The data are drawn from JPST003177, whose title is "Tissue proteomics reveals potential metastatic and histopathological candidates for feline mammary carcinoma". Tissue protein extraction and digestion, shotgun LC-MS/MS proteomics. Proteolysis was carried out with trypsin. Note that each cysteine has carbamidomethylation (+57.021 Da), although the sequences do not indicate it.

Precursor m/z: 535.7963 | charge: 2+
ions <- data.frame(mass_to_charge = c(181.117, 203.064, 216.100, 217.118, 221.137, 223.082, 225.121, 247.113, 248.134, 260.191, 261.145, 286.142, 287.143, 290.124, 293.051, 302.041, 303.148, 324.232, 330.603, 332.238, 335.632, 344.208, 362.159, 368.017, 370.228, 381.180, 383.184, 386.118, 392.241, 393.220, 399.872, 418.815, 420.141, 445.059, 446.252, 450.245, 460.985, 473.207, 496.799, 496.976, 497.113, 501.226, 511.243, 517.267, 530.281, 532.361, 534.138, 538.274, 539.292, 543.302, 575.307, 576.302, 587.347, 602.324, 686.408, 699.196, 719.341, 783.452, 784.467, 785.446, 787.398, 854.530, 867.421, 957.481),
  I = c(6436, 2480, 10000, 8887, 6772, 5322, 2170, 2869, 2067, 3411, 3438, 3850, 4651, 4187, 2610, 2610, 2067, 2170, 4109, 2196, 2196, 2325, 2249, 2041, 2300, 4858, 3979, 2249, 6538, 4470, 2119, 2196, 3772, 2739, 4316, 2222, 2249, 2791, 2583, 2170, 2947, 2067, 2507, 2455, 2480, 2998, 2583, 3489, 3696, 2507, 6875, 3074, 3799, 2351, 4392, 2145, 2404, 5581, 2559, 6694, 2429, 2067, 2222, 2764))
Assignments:
575.31: y5
785.45: y7 +PL
957.48: y9 +GD
286.14: b3 +IGD
Possible identities:
  IGDPLLEGTR, about even, 40%